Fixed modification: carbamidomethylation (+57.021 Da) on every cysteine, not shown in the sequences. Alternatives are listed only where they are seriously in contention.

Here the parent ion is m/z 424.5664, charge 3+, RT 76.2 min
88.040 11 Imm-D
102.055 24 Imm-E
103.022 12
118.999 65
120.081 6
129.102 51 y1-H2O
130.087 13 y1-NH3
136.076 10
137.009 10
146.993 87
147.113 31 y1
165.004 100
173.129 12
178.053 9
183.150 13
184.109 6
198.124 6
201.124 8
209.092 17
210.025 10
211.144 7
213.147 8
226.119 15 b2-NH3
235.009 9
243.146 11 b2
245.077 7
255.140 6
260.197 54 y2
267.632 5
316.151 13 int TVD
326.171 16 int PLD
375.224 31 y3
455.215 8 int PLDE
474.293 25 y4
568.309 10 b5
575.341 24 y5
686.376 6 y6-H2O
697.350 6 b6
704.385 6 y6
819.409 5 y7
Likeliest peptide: NKPLDETVDLK
Confidence: 0.99
Error: +0.4 ppm
Explained intensity: 47%
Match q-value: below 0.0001

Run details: Derived from Staphylococcus aureus. Recorded for this sample: material: cytoplasmic proteins; method: label-free nanoLC-MS/MS. For digestion, trypsin was used.